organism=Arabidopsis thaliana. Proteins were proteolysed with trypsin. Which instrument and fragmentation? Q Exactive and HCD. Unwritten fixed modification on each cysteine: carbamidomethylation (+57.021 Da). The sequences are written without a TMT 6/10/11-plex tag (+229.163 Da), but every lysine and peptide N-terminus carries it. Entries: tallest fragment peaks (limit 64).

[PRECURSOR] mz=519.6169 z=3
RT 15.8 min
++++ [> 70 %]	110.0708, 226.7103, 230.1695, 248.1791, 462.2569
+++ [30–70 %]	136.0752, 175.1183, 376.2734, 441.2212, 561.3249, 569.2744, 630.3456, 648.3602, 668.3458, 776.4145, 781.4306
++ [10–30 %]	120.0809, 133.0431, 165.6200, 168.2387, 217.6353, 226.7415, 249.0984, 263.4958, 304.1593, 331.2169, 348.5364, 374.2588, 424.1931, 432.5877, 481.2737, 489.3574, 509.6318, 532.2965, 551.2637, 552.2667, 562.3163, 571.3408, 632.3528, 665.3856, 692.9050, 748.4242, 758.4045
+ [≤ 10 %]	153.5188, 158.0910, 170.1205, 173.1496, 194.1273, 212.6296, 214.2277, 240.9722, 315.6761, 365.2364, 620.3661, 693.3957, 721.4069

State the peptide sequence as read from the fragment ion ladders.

Converting the precursor at m/z 519.6169 (3+) to neutral mass gives 1555.829 Da.

From the C-terminus, the y series, with water plus one proton (19.018) as its origin:
y1 175.1183: +156.1005 = R
y2 304.1593: +129.0410 = E
y3 441.2212: +137.0619 = H
y4 569.2744: +128.0532 = Q
y5 668.3458: +99.0714 = V
y6 781.4306: +113.0848 = L/I
Remaining mass between the last y ion and MH+: 775.41 = an unread stretch

From a start of one proton (1.007), the b ions read from the N-terminal end:
b1 331.2169: +330.2096 = T with the terminal +229.16
b2 462.2569: +131.0400 = M
b3 561.3249: +99.0680 = V
b4 648.3602: +87.0353 = S
b5 776.4145: +128.0543 = Q

The matching peptide is TMVSQLVQHER; 1555.834 Da is its calculated mass. Note that the steps do not separate L from I.

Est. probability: 99%
Fragment annotation: 175.12 [y1] | 304.16 [y2] | 441.22 [y3] | 569.27 [y4] | 668.35 [y5] | 781.43 [y6] | 331.22 [b1] | 462.26 [b2] | 561.32 [b3] | 648.36 [b4] | 776.41 [b5] | 158.09 [y1-NH3] | 424.19 [y3-NH3] | 551.26 [y4-H2O] | 630.35 [b4-H2O] | 758.40 [b5-H2O] | 620.37 [a4] | 748.42 [a5] | 110.07 [Imm-H] | 230.17 [intact tag]